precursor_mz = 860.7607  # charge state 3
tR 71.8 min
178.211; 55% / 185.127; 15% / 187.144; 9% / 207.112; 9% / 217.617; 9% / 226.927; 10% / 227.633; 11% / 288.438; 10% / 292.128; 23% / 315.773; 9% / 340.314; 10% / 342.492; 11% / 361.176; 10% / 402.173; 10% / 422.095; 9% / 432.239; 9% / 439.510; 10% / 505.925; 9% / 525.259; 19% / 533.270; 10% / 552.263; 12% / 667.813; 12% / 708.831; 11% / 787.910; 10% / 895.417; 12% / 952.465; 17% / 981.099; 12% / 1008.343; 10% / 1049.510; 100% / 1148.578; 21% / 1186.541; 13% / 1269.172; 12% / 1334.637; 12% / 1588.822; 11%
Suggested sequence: AYGSAGFLQYQFVVPTEAVEEFK, 0.90
Formula: C122H174N26O36
Theoretical neutral mass: 2579.2584 Da
Share of listed intensity explained: 42%
Organism: Mycolicibacterium smegmatis
Observed mass: 2579.260 Da
Residues the ladder does not order: A1-G3, S4-Q11, F12-V13, T16-V19, E20-K23
Annotation:
178.211; 55% (?) / 185.127; 15% (?) / 187.144; 9% (?) / 207.112; 9% (a2+) / 217.617; 9% (?) / 226.927; 10% (?) / 227.633; 11% (?) / 288.438; 10% (?) / 292.128; 23% (b3+) / 315.773; 9% (?) / 340.314; 10% (?) / 342.492; 11% (?) / 361.176; 10% (?) / 402.173; 10% (?) / 422.095; 9% (?) / 432.239; 9% (?) / 439.510; 10% (?) / 505.925; 9% (?) / 525.259; 19% (y9++) / 533.270; 10% (int(LQYQ)) / 552.263; 12% (y4+) / 667.813; 12% (?) / 708.831; 11% (?) / 787.910; 10% (?) / 895.417; 12% (?) / 952.465; 17% (y8+) / 981.099; 12% (?) / 1008.343; 10% (?) / 1049.510; 100% (y9+) / 1148.578; 21% (y10+) / 1186.541; 13% (b11+) / 1269.172; 12% (?) / 1334.637; 12% (?) / 1588.822; 11% (?)

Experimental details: Sample species: Mycolicibacterium smegmatis. Recorded for this sample: material: cells; genotype: CarD-FLAG; treatment: anhydrotetracycline induction; dose: 1 ng/mL anhydrotetracycline; time: stationary phase (24 h); medium: Middlebrook 7H9 with 0.2% glycerol and 0.05% Tween 80; extract: anti-FLAG immunoprecipitation eluate. The peptides result from digestion with trypsin. Fragmentation was carried out by HCD, with Orbitrap Fusion Lumos as the instrument.